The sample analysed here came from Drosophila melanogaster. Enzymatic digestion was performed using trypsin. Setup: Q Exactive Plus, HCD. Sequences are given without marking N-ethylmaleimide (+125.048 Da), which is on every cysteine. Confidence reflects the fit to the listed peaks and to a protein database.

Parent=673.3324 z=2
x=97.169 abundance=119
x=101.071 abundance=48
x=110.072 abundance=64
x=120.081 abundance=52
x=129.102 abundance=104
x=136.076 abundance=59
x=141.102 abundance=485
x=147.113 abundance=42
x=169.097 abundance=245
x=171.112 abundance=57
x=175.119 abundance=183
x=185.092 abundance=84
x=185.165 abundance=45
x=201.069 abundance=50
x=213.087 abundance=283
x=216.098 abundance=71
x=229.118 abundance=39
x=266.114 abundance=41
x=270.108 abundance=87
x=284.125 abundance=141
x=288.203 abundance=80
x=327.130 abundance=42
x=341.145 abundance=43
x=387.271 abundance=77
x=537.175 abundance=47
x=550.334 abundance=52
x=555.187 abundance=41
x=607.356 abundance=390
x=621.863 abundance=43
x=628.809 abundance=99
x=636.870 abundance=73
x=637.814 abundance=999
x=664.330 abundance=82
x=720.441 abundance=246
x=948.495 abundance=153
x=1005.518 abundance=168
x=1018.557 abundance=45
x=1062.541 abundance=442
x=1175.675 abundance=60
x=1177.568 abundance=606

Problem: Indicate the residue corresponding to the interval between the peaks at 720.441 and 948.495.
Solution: Delta = 228.054; match: cysteine (C) with N-ethylmaleimide (residue mass 228.057).

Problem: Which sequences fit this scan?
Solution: APDGGCIGYVIR
Confidence: 99%

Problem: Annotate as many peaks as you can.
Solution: y1 175.119, y2 288.203, y3 387.271, y4 550.334, y5 607.356, y6 720.441, y7 948.495, y8 1005.518, y9 1062.541, y10 1177.568, y11++ 637.814, b2 169.097, b3 284.125, b4 341.145, y11-H2O++ 628.809, b3-H2O 266.114, a2 141.102, prec-H2O++ 664.330, int(IG) 171.112, int(PD-CO) 185.092, int(PD) 213.087, int(PDG) 270.108, int(PDGG) 327.130, int(PDGGC) 555.187, imm Y 136.076

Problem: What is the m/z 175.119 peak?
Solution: The peak at m/z 175.119 is y1: the last residue (R), charge 1+.